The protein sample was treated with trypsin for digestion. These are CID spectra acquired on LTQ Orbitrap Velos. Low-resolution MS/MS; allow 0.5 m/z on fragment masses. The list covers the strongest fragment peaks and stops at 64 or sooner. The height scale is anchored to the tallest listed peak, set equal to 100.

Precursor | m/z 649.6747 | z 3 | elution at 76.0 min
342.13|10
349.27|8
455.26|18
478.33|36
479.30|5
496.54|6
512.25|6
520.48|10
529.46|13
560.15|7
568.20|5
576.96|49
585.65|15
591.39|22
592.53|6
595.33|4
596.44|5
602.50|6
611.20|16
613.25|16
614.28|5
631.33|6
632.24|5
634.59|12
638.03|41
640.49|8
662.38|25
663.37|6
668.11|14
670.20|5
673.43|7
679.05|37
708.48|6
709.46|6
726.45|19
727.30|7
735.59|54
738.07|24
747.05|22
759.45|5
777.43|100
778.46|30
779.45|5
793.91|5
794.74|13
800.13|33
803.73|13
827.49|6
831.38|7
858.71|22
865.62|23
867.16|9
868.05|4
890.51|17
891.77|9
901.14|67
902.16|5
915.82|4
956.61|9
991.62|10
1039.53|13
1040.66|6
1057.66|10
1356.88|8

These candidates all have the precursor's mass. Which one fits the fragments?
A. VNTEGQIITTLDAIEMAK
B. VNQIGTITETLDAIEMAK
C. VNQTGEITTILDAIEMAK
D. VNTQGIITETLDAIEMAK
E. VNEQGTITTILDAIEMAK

B. The number of matched b and y ions is 12 for A, 22 for B, 11 for C, 17 for D and 9 for E.

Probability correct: 0.99
Ion assignments:
| m/z | ion |
|---|---|
| 777.43 | y7 |
| 901.14 | b17^2+ |
| 735.59 | b14^2+ |
| 576.96 | b11-H2O^2+ |
| 679.05 | b13^2+ |
| 478.33 | y4 |
| 800.13 | b15^2+ |
| 778.46 | y7 13C |
| 662.38 | y6 |
| 738.07 | y14-H2O^2+ |
| 865.62 | b16^2+ |
| 858.71 | y16-H2O^2+ |
| 591.39 | y5 |
| 747.05 | y14^2+ |
| 726.45 | b7 |
| 455.26 | b4 |
| 890.51 | y8 |
| 611.20 | y11^2+ |
| 613.25 | b6 |
| 668.11 | y12^2+ |
| 1039.53 | b10-H2O |
| 803.73 | y15^2+ |
| 529.46 | b10^2+ |
| 634.59 | b12-H2O^2+ |
| 991.62 | y9 |
| 342.13 | b3 |
| 1057.66 | b10 |
| 520.48 | b10-H2O^2+ |
| 956.61 | b9 |
| 349.27 | y3 |
| 1356.88 | b13 |
| 727.30 | b7 13C |
| 708.48 | b7-H2O |
| 1040.66 | b10-H2O 13C |
| 602.50 | y11-H2O^2+ |
| 512.25 | b5 |
| 496.54 | y9^2+ |
| 592.53 | y5 13C |
| 663.37 | y6 13C |
| 827.49 | b8 |
| 596.44 | b6-NH3 |
| 479.30 | y4 13C |
| 614.28 | b6 13C |
| 759.45 | y7-H2O |
| 595.33 | b6-H2O |